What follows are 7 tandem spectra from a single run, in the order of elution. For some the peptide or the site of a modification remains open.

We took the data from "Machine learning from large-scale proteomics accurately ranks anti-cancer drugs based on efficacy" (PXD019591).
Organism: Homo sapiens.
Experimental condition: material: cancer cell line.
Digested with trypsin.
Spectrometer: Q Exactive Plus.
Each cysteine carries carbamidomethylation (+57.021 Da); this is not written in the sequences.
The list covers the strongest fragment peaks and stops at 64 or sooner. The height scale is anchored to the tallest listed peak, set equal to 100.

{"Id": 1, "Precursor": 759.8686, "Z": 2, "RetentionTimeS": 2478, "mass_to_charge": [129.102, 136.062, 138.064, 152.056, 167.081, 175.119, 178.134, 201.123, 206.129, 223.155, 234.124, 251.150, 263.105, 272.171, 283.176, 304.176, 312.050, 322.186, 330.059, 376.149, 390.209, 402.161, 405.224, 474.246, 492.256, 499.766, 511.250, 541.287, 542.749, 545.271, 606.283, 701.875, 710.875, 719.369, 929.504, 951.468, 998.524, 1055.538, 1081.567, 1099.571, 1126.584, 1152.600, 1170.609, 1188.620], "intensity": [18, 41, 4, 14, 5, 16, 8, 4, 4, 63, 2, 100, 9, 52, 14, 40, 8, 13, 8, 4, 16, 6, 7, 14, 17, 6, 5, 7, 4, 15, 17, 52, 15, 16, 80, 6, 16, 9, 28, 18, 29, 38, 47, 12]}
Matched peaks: y1 = 175.119 | y4 = 390.209 | y6 = 606.283 | y7 = 719.369 | y9 = 929.504 | b2 = 251.150 | b3 = 322.186 | y10-H3PO4 = 998.524 | y10-H3PO4^2 = 499.766 | y11-H3PO4 = 1099.571 | y12-H3PO4 = 1170.609 | b3-H2O = 304.176 | b4-H2O = 405.224 | b5-H3PO4 = 492.256 | a2 = 223.155 | precursor-H3PO4^2 = 710.875 | int LS = 201.123
Candidate peptides:
* HLATS[+79.9663]PILSEGASR | confident, 99%
Bonds covered: 7 of 13
Taxon: Homo sapiens
Measured neutral mass: 1517.723 Da
Order not shown by the fragments: H1-L2, T4-S5, P6-I7, S9-E10, G11-S13

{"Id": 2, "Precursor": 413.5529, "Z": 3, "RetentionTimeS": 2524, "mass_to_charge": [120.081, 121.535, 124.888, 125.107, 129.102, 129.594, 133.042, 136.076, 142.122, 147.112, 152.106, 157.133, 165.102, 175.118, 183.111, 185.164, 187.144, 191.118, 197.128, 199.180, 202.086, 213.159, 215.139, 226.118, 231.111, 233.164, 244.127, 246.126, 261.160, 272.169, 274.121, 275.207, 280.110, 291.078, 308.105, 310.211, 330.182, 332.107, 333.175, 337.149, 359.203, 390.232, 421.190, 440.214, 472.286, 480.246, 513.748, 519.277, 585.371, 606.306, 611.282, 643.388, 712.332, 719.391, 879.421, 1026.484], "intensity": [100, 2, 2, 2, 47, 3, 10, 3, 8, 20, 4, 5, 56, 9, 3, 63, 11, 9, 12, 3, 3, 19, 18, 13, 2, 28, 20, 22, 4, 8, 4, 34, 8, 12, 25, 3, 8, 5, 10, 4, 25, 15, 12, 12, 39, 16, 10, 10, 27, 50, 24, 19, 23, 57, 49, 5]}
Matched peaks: y1 = 147.112 | y2 = 275.207 | y3 = 390.232 | y4 = 519.277 | y5 = 606.306 | y6 = 719.391 | y7 = 879.421 | y7^2 = 440.214 | y8 = 1026.484 | y8^2 = 513.748 | b2 = 213.159 | y1-H2O = 129.102 | y2-NH3^2 = 129.594 | a2 = 185.164 | int LF-CO = 233.164 | int DK = 244.127 | int CL-CO = 246.126 | int LF = 261.160 | int CL = 274.121 | int FC-CO = 280.110 | int FC = 308.105 | int SED = 332.107 | int LFC = 421.190 | Imm-F = 120.081 | Imm-C(cam) = 133.042
Candidate peptides:
* VLFCLSEDKK | confident, 99%
Bonds covered: 8 of 9
Taxon: Homo sapiens
Measured neutral mass: 1237.637 Da
Order not shown by the fragments: V1-L2

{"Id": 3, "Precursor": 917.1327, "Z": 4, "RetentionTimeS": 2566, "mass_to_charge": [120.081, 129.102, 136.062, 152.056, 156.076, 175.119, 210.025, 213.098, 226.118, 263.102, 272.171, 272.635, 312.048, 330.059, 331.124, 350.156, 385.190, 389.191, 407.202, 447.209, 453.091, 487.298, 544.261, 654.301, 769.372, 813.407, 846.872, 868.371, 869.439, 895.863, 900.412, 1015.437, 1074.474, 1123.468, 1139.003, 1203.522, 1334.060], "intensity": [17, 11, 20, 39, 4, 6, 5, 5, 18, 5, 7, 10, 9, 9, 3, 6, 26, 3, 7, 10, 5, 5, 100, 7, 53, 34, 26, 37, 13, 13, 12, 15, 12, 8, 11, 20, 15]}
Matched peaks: y1 = 156.076 | y2 = 213.098 | y3 = 350.156 | y4 = 447.209 | y5 = 544.261 | y5^2 = 272.635 | y7 = 769.372 | y7^2 = 385.190 | y8 = 900.412 | y9 = 1015.437 | b4 = 331.124 | b9 = 813.407 | b22^2 = 1123.468 | b22-H3PO4^2 = 1074.474 | b23-H3PO4^2 = 1139.003 | int PQ = 226.118 | int FD = 263.102 | int PPHG = 389.191 | Imm-F = 120.081
Candidate peptides:
* GSGEKPVSAPGDDTESLHS[+79.9663]QGEEEFDMPQPPHGH | doubtful, 35%
* GSGEKPVSAPGDDTES[+79.9663]LHSQGEEEFDMPQPPHGH | doubtful, 35%
* GSGEKPVSAPGDDT[+79.9663]ESLHSQGEEEFDMPQPPHGH | doubtful, 20%
Taxon: Homo sapiens
Measured neutral mass: 3664.502 Da

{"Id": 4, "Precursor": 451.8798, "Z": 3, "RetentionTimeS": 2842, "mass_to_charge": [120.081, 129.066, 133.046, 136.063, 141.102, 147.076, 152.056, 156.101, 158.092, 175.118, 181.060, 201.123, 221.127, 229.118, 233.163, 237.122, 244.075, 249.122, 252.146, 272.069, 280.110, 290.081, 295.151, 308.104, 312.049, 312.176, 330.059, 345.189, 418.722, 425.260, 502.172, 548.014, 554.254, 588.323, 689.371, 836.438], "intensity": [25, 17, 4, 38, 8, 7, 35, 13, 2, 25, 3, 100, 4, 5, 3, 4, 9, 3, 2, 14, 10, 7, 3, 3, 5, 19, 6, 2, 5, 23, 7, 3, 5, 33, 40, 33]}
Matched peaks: y1 = 175.118 | y2 = 312.176 | y3 = 425.260 | y4 = 588.323 | y5 = 689.371 | y5^2 = 345.189 | y6 = 836.438 | y6^2 = 418.722 | b2 = 229.118 | y1-NH3 = 158.092 | y2-NH3 = 295.151 | y8-H2O^2 = 554.254 | a2 = 201.123 | int FT-CO = 221.127 | int FT = 249.122 | int EC-H2O = 272.069 | int CF-CO = 280.110 | int EC = 290.081 | int CF = 308.104 | Imm-F = 120.081
Candidate peptides:
* DIECFTYLHR | confident, 99%
Bonds covered: 7 of 9
Taxon: Homo sapiens
Measured neutral mass: 1352.618 Da
Order not shown by the fragments: D1-I2, E3-C4

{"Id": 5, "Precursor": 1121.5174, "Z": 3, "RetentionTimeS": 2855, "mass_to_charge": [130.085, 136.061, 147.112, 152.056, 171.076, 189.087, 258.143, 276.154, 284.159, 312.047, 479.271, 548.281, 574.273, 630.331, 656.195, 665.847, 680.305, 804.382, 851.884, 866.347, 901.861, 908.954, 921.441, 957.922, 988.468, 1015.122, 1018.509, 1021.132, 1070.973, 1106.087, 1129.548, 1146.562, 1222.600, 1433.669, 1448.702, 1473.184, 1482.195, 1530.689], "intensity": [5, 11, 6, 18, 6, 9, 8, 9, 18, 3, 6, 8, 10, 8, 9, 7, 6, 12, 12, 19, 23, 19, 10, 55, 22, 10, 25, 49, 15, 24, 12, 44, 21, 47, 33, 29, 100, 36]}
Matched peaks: y1 = 147.112 | y2 = 276.154 | y6 = 804.382 | y8 = 1018.509 | y9 = 1146.562 | y10^2 = 630.331 | y11^2 = 665.847 | y13^2 = 851.884 | y15^2 = 957.922 | y17^2 = 1070.973 | y26^3 = 1021.132 | b2 = 189.087 | b12 = 1222.600 | b14 = 1448.702 | y1-NH3 = 130.085 | y2-H2O = 258.143 | y9-NH3 = 1129.548 | b2-H2O = 171.076 | b3-H2O = 284.159 | int PPAGR = 479.271 | int PDY[+79.9663]EA = 656.195
Candidate peptides:
* STLPPAGRPSEEPEPDY[+79.9663]EAIQTLNREEEK | fairly confident, 90%
Bonds covered: 12 of 28
Taxon: Homo sapiens
Measured neutral mass: 3361.530 Da
Order not shown by the fragments: S1-T2, P4-E12, P13-E14, P15-D16, Y17-E18, T22-L23, N24-E27

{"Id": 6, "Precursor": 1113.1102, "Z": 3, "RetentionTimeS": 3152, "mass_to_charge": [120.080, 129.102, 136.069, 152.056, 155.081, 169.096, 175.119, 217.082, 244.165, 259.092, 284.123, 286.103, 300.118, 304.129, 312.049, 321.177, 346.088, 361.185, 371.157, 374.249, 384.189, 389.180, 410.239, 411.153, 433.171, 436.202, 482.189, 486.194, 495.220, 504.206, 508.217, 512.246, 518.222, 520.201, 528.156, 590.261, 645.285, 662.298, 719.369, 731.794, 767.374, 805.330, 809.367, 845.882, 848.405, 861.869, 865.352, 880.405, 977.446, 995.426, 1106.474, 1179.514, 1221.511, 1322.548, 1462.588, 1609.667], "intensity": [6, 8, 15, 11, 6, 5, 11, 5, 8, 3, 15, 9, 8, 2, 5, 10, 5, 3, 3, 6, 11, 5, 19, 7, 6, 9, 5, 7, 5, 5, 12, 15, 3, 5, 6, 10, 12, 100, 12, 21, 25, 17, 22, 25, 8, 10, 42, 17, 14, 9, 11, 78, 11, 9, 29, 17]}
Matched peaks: y3 = 321.177 | y4 = 436.202 | y6 = 662.298 | y7 = 809.367 | y8 = 880.405 | y9 = 995.426 | y11 = 1179.514 | y11^2 = 590.261 | y16^2 = 845.882 | b2 = 217.082 | y1-H2O = 129.102 | b3-H2O = 286.103 | b4-H2O = 433.171 | b5-H2O = 520.201 | int PSD = 300.118 | int PSDA = 371.157 | int PTGQ = 384.189 | int PTGQQ = 512.246 | int PSDAF = 518.222 | Imm-F = 120.080
Candidate peptides:
* TDSFSSM[+15.9949]TSDSDTTS[+79.9663]PTGQQPSDAFPEDSSK as its M+1 isotope | doubtful, 25%
* TDS[+79.9663]FSSM[+15.9949]TSDSDTTSPTGQQPSDAFPEDSSK as its M+1 isotope | doubtful, 15%
* TDSFSSM[+15.9949]TS[+79.9663]DSDTTSPTGQQPSDAFPEDSSK as its M+1 isotope | doubtful, 10%
* TDSFSSM[+15.9949]TSDS[+79.9663]DTTSPTGQQPSDAFPEDSSK as its M+1 isotope | doubtful, 10%
* none of these | tentative, 40%
Measured neutral mass: 3336.309 Da (M+1 peak)

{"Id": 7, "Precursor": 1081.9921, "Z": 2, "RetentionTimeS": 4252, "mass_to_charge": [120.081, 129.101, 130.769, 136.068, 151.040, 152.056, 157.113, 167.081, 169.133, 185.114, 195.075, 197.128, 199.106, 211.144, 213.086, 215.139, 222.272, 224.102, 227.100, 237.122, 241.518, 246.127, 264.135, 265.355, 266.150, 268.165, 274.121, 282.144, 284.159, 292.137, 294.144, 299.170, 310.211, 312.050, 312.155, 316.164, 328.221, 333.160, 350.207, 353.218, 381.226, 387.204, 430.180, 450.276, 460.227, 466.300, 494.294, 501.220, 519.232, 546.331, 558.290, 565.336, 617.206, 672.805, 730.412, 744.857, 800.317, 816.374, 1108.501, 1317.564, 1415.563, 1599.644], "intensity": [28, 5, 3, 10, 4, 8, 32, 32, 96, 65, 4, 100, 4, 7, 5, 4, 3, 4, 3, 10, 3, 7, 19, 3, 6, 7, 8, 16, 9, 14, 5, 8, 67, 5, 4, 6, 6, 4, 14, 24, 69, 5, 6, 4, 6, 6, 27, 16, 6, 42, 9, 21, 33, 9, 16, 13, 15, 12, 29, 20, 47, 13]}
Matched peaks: y2 = 237.122 | y3 = 350.207 | y5 = 546.331 | y7 = 730.412 | b6 = 617.206 | b6-H3PO4 = 519.232 | b14-H2O = 1415.563 | b16-H2O = 1599.644 | b16-H2O^2 = 800.317 | int PSP-H2O = 264.135 | int SPV-H2O = 266.150 | int PSP = 282.144 | int SPV = 284.159 | int PGH = 292.137 | int PVL = 310.211 | int PAF = 316.164 | int PGHPA = 460.227 | int PSPVL = 494.294 | int PAFLE = 558.290 | int PSPVLA = 565.336 | Imm-F = 120.081
Candidate peptides:
* ASS[+79.9663]PGHPAFLEDGSPSPVLAF | leaning, 65%
* AS[+79.9663]SPGHPAFLEDGSPSPVLAF | doubtful, 15%
* none of these | doubtful, 20%
Measured neutral mass: 2161.970 Da